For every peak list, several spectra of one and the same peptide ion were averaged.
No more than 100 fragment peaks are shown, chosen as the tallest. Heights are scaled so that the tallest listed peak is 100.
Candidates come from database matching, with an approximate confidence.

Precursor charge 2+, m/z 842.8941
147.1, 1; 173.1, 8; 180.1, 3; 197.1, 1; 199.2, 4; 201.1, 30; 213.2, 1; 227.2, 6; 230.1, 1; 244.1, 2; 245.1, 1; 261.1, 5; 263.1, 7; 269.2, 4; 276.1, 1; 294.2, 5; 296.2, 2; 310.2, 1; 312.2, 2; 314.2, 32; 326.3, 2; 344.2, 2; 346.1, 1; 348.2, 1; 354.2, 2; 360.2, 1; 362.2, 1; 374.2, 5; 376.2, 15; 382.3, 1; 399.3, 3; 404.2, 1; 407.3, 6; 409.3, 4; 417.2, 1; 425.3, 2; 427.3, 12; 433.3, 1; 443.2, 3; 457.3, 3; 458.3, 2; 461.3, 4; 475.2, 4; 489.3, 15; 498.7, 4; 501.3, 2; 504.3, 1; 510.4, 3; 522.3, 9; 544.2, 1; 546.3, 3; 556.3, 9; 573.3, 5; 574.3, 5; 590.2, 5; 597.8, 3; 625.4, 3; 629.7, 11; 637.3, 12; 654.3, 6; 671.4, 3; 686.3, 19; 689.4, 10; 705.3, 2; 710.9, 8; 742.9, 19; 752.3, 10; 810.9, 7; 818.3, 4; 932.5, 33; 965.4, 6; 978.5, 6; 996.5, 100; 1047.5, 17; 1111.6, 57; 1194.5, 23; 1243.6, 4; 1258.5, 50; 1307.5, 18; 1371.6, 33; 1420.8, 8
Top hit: TVILM[+15.9949]DPFDDDLM[+15.9949]K (confident)
Mods: oxidation on M5 and oxidation on M13 | Elemental formula: C73H117N15O26S2 | Explained intensity: 64% | Cleavages seen: 11 of 13 | Protein: Long-chain-fatty-acid--CoA ligase 5 (Acsl5, O88813) | Taxon: Rattus norvegicus | Stretches of unproven order: T1-V2, P7-F8
Peak annotations: 147.1 y1, 173.1 a2, 201.1 b2, 276.1 y2-18, 294.2 y2, 296.2 b3-18, 314.2 b3, 399.3 a4, 407.3 y3, 409.3 b4-18, 427.3 b4, 498.7 y8^2, 522.3 y4, 546.3 a5, 556.3 b5-18, 574.3 b5, 629.7 y10^2, 637.3 y5, 671.4 b6-18, 686.3 y11^2, 689.4 b6, 742.9 y12^2, 752.3 y6, 978.5 y8-18, 996.5 y8, 1111.6 y9, 1258.5 y10, 1371.6 y11

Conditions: The sample originates from Rattus norvegicus. Fragmentation | CID. The fragment scans are low resolution (about ±0.5 m/z).